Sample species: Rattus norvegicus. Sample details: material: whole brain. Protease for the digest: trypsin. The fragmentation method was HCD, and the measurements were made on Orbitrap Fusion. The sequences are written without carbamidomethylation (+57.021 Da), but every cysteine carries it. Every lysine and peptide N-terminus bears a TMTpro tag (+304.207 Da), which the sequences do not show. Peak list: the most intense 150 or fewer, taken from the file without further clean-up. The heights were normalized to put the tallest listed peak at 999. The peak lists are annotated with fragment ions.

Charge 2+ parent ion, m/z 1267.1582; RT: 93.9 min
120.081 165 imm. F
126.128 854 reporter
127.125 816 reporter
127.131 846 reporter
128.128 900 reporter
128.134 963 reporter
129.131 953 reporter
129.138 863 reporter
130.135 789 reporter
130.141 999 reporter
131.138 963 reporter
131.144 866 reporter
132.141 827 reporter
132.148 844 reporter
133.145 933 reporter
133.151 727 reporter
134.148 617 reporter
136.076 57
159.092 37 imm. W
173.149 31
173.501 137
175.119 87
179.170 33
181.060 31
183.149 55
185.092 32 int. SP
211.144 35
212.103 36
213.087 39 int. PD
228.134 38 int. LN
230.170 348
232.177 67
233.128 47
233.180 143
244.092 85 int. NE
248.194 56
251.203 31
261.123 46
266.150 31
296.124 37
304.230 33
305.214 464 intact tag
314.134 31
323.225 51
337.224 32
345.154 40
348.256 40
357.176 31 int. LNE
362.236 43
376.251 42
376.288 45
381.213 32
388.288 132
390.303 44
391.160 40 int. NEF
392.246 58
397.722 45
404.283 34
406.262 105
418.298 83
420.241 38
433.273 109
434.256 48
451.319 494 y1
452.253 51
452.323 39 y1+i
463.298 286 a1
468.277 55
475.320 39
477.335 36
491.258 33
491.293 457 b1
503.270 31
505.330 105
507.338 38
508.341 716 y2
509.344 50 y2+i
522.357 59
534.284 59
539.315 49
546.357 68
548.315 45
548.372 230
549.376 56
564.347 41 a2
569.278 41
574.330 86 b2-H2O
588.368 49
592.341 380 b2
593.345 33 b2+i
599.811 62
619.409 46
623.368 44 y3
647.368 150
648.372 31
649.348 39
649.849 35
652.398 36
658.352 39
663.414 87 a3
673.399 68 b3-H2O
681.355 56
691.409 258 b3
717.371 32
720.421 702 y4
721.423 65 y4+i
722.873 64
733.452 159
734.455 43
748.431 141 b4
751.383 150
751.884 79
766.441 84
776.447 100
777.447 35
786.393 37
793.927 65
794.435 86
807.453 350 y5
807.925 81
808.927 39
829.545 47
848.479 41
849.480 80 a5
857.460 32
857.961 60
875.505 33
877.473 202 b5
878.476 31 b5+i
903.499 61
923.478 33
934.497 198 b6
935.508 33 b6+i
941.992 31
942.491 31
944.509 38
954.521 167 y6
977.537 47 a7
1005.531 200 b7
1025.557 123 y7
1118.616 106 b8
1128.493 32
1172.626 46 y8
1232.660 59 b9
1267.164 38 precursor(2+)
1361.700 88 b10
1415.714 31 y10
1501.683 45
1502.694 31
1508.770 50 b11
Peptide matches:
  WTVGEGALNEFAFSPDGK | secure, 99%
Modified residues: only the fixed ones | Error: -5.0 ppm | Matched intensity: 79% | Bond coverage: 17 of 17 | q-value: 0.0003 | Source protein: WD repeat domain 20 (Wdr20, A0A8I6A891) | Location: 290-307 | Measured neutral mass: 2532.302 Da | Order taken from the database: none